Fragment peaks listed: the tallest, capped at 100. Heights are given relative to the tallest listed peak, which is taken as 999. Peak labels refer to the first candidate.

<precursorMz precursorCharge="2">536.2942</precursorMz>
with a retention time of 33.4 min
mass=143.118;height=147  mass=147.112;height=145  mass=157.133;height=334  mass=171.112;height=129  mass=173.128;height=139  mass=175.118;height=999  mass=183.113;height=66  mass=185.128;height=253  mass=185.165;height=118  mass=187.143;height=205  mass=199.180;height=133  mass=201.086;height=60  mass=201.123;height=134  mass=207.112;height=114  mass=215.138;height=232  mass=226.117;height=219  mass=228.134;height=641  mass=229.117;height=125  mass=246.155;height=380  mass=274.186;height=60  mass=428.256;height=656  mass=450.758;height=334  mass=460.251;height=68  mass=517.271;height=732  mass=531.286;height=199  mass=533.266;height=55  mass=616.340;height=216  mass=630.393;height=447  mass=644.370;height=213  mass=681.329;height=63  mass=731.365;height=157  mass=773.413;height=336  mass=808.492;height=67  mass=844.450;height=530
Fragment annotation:
- 175.12: y1
- 228.13: b3
- 274.19: y2
- 460.25: y4
- 531.29: y5
- 644.37: y6
- 773.41: y7
- 844.45: y8
Ranking: {"AGVAELAGQ(+0.98)VR": "98%"}
Molecular formula: C45H78N14O16 | Monoisotopic mass: 1070.5720 Da | Error: +1.7 ppm | Explained intensity: 35% | Bonds covered: 7 of 10 | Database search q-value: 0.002 | Neutral mass: 1070.574 Da | Residues whose order the peaks leave open: A1-V3, G8-Q9

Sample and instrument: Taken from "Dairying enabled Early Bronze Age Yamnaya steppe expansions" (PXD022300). For digestion, trypsin was used. The peptides were measured on Q Exactive HF.